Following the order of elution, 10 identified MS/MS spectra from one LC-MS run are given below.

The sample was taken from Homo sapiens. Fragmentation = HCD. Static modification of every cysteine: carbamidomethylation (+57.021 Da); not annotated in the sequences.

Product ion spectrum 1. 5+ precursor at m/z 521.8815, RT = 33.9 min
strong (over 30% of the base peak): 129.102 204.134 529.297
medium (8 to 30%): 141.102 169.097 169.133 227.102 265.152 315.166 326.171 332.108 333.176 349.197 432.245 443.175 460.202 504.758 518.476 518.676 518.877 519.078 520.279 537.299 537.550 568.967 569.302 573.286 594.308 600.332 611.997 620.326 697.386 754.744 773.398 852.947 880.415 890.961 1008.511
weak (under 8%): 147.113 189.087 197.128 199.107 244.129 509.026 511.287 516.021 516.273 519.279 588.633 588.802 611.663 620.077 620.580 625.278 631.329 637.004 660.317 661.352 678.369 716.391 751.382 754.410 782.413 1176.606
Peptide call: KDTDISIKPEGVREPDKPAPVEGK, 99%
PTMs: none
Calculated mass: 2604.3759 Da
Precursor error: -1.8 ppm
Share of listed intensity explained: 78%
Organism: Homo sapiens
Interpreted peaks: 129.102: y_1-H2O, 141.102: internal PA-CO, 147.113: y_1, 169.097: internal PA, 169.133: internal PV-CO, 197.128: internal PV, 204.134: y_2, 227.102: b_2-NH3, 244.129: b_2, 265.152: y_5^2, 315.166: y_3-H2O, 326.171: internal PVE, 332.108: internal DTD, 333.176: y_3, 349.197: y_7^2, 432.245: y_4, 443.175: b_4-NH3, 460.202: b_4, 511.287: y_5-H2O, 518.476: precursor-NH3^5, 518.676: precursor-NH3^5 13C, 518.877: precursor-NH3^5 13C2, 519.078: precursor-NH3^5 13C3, 519.279: y_10^2, 529.297: y_5, 568.967: y_16^3, 569.302: y_16^3 13C, 573.286: b_5, 594.308: b_16^3, 600.332: y_6, 611.663: y_17^3, 611.997: y_17^3 13C, 637.004: b_17^3, 660.317: b_6, 678.369: y_19^3, 697.386: y_7, 754.410: y_21^3, 754.744: y_21^3 13C, 773.398: b_7, 852.947: y_16^2, 890.961: b_16^2

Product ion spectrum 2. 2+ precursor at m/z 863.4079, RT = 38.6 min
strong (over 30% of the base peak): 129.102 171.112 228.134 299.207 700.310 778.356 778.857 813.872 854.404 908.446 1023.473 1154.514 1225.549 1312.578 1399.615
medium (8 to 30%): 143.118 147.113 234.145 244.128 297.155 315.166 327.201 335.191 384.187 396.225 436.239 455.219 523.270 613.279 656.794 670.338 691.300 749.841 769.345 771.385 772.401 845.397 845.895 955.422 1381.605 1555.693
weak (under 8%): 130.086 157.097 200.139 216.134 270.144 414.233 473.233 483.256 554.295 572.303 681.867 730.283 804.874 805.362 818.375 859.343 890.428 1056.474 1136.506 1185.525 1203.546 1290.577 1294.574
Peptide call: VAGVSSAMDHTFSTTSK, 99%
PTMs: none
Calculated mass: 1724.8039 Da
Precursor error: -1.6 ppm
Share of listed intensity explained: 92%
Organism: Homo sapiens
Interpreted peaks: 129.102: y_1-H2O, 130.086: y_1-NH3, 143.118: a_2, 147.113: y_1, 157.097: internal GV, 171.112: b_2, 200.139: a_3, 216.134: y_2-H2O, 228.134: b_3, 234.145: y_2, 244.128: internal GVS, 299.207: a_4, 315.166: internal AGVS, 327.201: b_4, 335.191: y_3, 396.225: b_5-H2O, 414.233: b_5, 436.239: y_4, 483.256: b_6-H2O, 523.270: y_5, 554.295: b_7-H2O, 572.303: b_7, 613.279: y_11^2, 656.794: y_12^2, 670.338: y_6, 691.300: y_13-H2O^2, 700.310: y_13^2, 749.841: y_14^2, 769.345: y_15-H2O^2, 771.385: y_7, 778.356: y_15^2, 778.857: y_15^2 13C, 804.874: y_16-H2O^2, 805.362: y_16-NH3^2, 813.872: y_16^2, 818.375: b_9, 854.404: precursor-H2O^2, 890.428: y_8-H2O, 908.446: y_8, 955.422: b_10, 1023.473: y_9, 1056.474: b_11, 1136.506: y_10-H2O, 1154.514: y_10, 1185.525: b_12-H2O, 1203.546: b_12, 1225.549: y_11, 1290.577: b_13, 1294.574: y_12-H2O, 1312.578: y_12, 1381.605: y_13-H2O, 1399.615: y_13, 1555.693: y_15

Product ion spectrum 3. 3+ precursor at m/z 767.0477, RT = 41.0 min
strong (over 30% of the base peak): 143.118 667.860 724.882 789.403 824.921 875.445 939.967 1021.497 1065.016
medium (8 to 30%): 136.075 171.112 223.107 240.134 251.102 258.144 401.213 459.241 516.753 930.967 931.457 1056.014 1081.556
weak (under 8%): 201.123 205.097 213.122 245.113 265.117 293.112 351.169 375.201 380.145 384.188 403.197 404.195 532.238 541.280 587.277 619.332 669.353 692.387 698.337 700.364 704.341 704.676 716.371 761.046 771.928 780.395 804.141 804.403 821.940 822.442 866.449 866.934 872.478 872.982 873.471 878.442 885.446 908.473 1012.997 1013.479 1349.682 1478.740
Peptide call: GLSYETAENPRPVGQLADRPE, 99%
PTMs: none
Calculated mass: 2298.1240 Da
Precursor error: -1.2 ppm
Share of listed intensity explained: 88%
Organism: Homo sapiens
Interpreted peaks: 136.075: imm(Y), 143.118: a_2, 171.112: b_2, 201.123: internal LS, 223.107: internal SY-CO, 240.134: b_3-H2O, 245.113: y_2, 251.102: internal SY, 258.144: b_3, 265.117: internal YE-CO, 293.112: internal YE, 380.145: internal SYE, 384.188: y_3-NH3, 401.213: y_3, 403.197: b_4-H2O, 532.238: b_5-H2O, 541.280: y_10^2, 587.277: y_5, 619.332: y_11^2, 667.860: y_12^2, 700.364: y_6, 716.371: y_13-NH3^2, 724.882: y_13^2, 761.046: precursor-H2O^3, 780.395: y_14-H2O^2, 789.403: y_14^2, 824.921: y_15^2, 866.934: y_16-NH3^2, 875.445: y_16^2, 885.446: y_8, 930.967: y_17-H2O^2, 931.457: y_17-NH3^2, 939.967: y_17^2, 1021.497: y_18^2, 1056.014: y_19-H2O^2, 1065.016: y_19^2, 1081.556: y_10

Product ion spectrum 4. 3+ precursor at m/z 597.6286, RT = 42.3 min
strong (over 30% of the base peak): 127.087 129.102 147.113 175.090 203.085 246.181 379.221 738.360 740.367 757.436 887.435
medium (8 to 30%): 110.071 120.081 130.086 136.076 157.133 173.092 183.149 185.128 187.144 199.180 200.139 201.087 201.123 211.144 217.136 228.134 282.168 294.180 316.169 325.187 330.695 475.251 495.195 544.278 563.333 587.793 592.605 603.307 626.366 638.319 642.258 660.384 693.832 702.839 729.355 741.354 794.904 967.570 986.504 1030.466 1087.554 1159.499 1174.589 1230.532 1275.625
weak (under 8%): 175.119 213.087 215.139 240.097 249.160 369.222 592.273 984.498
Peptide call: AMLAETSTVFHQNDVK, 99%
PTMs: none
Calculated mass: 1789.8669 Da
Precursor error: -1.6 ppm
Share of listed intensity explained: 59%
Organism: Homo sapiens
Interpreted peaks: 110.071: imm(H), 120.081: imm(F), 129.102: y_1-H2O, 130.086: y_1-NH3, 147.113: y_1, 157.133: internal LA-CO, 173.092: internal AE-CO, 175.090: a_2, 185.128: internal LA, 201.087: internal AE, 201.123: internal TV, 203.085: b_2, 246.181: y_2, 316.169: b_3, 475.251: y_4, 495.195: internal HQND, 544.278: y_9^2, 587.793: y_10^2, 603.307: y_5, 638.319: y_11^2, 693.832: y_12-H2O^2, 702.839: y_12^2, 729.355: y_13-H2O^2, 738.360: y_13^2, 740.367: y_6, 794.904: y_14^2, 887.435: y_7, 986.504: y_8, 1087.554: y_9, 1174.589: y_10, 1275.625: y_11

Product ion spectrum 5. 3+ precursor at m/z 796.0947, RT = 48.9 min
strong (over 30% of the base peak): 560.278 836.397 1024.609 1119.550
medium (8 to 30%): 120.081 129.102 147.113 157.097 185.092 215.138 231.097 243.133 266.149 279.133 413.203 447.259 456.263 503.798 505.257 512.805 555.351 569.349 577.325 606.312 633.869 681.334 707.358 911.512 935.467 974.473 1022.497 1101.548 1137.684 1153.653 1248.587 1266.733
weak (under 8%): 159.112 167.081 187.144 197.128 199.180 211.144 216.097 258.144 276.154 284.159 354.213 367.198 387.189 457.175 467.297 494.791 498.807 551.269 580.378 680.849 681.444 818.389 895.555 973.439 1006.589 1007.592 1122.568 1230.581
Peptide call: [Acetyl]-TPVKITLTEIEPSVETTTQEK, 90%
PTMs: acetylation on the N-terminus
Calculated mass: 2385.2527 Da
Precursor error: +4.0 ppm
Share of listed intensity explained: 57%
Organism: Homo sapiens
Interpreted peaks: 129.102: y_1-H2O, 147.113: y_1, 157.097: internal PS-CO, 167.081: internal PS-H2O, 185.092: internal PS, 187.144: internal IT-CO, 197.128: internal PV, 215.138: internal IT, 231.097: internal TE, 243.133: internal EI, 258.144: y_2-H2O, 266.149: internal PSV-H2O, 276.154: y_2, 284.159: internal PSV, 387.189: y_3-NH3, 413.203: internal EPSV, 505.257: y_4, 551.269: y_10-H2O^2, 560.278: y_10^2, 606.312: y_5, 681.334: y_12^2, 707.358: y_6, 818.389: y_7-H2O, 836.397: y_7, 935.467: y_8, 1022.497: y_9, 1101.548: y_10-H2O, 1119.550: y_10, 1230.581: y_11-H2O, 1248.587: y_11

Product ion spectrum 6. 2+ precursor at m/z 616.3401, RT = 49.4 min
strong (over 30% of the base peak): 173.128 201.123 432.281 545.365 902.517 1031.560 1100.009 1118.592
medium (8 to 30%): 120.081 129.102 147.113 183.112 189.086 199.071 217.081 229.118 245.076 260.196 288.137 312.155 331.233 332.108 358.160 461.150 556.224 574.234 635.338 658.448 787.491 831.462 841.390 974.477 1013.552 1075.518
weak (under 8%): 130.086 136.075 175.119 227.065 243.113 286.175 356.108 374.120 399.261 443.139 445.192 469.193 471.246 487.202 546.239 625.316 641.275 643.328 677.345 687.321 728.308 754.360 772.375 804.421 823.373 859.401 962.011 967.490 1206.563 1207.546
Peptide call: ISEDELITAIK, 99%
PTMs: none
Calculated mass: 1230.6707 Da
Precursor error: -4.1 ppm
Share of listed intensity explained: 72%
Organism: Homo sapiens
Interpreted peaks: 129.102: y_1-H2O, 130.086: y_1-NH3, 147.113: y_1, 173.128: a_2, 183.112: b_2-H2O, 189.086: internal SE-CO, 199.071: internal SE-H2O, 201.123: b_2, 217.081: internal SE, 227.065: internal ED-H2O, 245.076: internal ED, 260.196: y_2, 286.175: internal ITA, 312.155: b_3-H2O, 331.233: y_3, 332.108: internal SED, 356.108: internal EDE-H2O, 358.160: internal DEL, 374.120: internal EDE, 399.261: internal LITA, 432.281: y_4, 445.192: b_4, 461.150: internal SEDE, 471.246: internal DELI, 487.202: internal EDEL, 545.365: y_5, 546.239: a_5, 556.224: b_5-H2O, 574.234: b_5, 658.448: y_6, 687.321: b_6, 787.491: y_7, 902.517: y_8, 1013.552: y_9-H2O, 1031.560: y_9, 1118.592: y_10

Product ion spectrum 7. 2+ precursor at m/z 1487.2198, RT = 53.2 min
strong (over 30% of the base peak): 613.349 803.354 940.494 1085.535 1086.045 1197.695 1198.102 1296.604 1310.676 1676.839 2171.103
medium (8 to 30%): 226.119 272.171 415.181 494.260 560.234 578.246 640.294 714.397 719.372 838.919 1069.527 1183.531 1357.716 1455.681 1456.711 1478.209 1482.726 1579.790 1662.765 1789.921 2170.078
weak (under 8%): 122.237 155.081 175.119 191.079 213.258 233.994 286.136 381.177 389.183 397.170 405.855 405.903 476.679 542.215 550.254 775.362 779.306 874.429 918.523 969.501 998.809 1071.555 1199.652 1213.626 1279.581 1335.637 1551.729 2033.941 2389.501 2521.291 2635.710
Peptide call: YPSTEPQPGPELPPGDGALEPETPMLPR as its M+1 isotope, 90%
PTMs: none
Calculated mass: 2971.4273 Da
Share of listed intensity explained: 70%
Organism: Homo sapiens
Interpreted peaks: 155.081: internal PG, 175.119: y_1, 226.119: internal PQ, 272.171: y_2, 381.177: internal PGPE, 415.181: internal PSTE, 494.260: internal PGPEL, 550.254: a_5, 560.234: b_5-H2O, 578.246: b_5, 613.349: y_5, 640.294: internal PSTEPQ, 714.397: y_6, 775.362: a_7, 803.354: b_7, 838.919: y_16^2, 940.494: y_8, 1069.527: y_9, 1085.535: y_21^2, 1086.045: y_21^2 13C, 1183.531: b_11, 1198.102: y_23^2, 1279.581: b_12-NH3, 1296.604: b_12, 1310.676: y_12, 1478.209: precursor-NH3^2, 1482.726: y_14, 1579.790: y_15, 1662.765: b_16, 1676.839: y_16, 1789.921: y_17, 2170.078: y_21

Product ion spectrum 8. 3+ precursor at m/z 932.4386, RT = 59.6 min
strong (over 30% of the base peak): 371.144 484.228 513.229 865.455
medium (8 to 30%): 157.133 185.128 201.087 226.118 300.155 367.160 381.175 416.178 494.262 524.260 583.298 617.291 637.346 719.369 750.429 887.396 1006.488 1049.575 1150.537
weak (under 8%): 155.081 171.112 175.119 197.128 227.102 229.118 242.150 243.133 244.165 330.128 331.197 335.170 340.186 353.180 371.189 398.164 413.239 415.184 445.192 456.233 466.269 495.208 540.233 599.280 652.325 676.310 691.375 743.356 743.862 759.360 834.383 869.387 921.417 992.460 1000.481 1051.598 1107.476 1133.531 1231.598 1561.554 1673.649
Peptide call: GLAEPGSFLDYPSTEPQPGPELPPGDGA, 90%
PTMs: none
Calculated mass: 2794.2974 Da
Precursor error: -1.2 ppm
Share of listed intensity explained: 33%
Organism: Homo sapiens
Interpreted peaks: 171.112: b_2, 242.150: b_3, 340.186: internal PEL, 353.180: b_4-H2O, 367.160: internal PPGD, 371.189: b_4, 381.175: internal PGPE, 398.164: y_5-H2O, 415.184: internal PSTE, 416.178: y_5, 494.262: internal PGPEL, 513.229: y_6, 617.291: internal PGSFLD, 759.360: b_8, 1006.488: y_11, 1150.537: b_11, 1231.598: y_13

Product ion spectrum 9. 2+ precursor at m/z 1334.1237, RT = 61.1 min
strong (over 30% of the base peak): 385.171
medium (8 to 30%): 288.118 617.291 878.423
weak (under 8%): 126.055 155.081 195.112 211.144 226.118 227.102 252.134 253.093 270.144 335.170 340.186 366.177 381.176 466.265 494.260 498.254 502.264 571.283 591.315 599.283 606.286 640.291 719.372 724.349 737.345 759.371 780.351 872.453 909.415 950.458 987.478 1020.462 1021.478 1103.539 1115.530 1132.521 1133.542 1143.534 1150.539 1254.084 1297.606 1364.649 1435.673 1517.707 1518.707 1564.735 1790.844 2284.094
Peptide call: GLAEPGSFLDYPSTEPQPGPELPPGD, 90%
PTMs: none
Calculated mass: 2666.2388 Da
Precursor error: -2.2 ppm
Share of listed intensity explained: 82%
Organism: Homo sapiens
Interpreted peaks: 155.081: internal PG, 195.112: internal PP, 211.144: internal LP, 226.118: internal PQ, 227.102: internal EP, 252.134: internal PGP, 288.118: y_3, 340.186: internal PEL, 381.176: internal PGPE, 385.171: y_4, 494.260: internal PGPEL, 498.254: y_5, 502.264: internal PGSFL, 591.315: internal PGPELP, 606.286: internal PQPGPE, 617.291: internal PGSFLD, 640.291: internal PSTEPQ, 724.349: y_7, 759.371: b_8, 872.453: b_9, 878.423: y_9, 987.478: b_10, 1103.539: y_11, 1132.521: b_11-H2O, 1150.539: b_11, 1435.673: b_14, 1517.707: y_15, 1518.707: y_15 13C

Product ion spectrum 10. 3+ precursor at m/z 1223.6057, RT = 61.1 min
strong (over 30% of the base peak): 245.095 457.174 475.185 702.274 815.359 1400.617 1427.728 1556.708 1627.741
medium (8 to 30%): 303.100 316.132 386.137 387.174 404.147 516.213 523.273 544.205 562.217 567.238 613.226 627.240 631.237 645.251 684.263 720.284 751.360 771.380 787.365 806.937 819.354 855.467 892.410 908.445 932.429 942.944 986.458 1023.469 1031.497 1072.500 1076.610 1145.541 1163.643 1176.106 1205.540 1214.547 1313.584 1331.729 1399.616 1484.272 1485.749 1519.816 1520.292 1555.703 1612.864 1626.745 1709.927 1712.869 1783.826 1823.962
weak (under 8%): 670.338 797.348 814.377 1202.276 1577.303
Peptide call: PM[Oxidation]AAEDALPSGYVSFGHVGGPPPSPASPSIQYSILR, 90%
PTMs: oxidation on M2
Calculated mass: 3667.7981 Da
Precursor error: -0.8 ppm
Share of listed intensity explained: 49%
Organism: Homo sapiens
Interpreted peaks: 245.095: b_2, 316.132: b_3, 387.174: b_4, 516.213: b_5, 567.238: b_6-CH4SO, 613.226: b_6-H2O, 631.237: b_6, 684.263: b_7-H2O, 702.274: b_7, 751.360: b_8-CH4SO, 787.365: a_8, 797.348: b_8-H2O, 806.937: y_15^2, 815.359: b_8, 855.467: y_16^2, 1076.610: y_9, 1163.643: y_10, 1176.106: y_23^2, 1202.276: precursor-CH4SO^3, 1331.729: y_12, 1427.728: y_28^2, 1484.272: y_29^2, 1577.303: y_31^2, 1612.864: y_15, 1709.927: y_16, 1712.869: y_34^2, 1823.962: y_18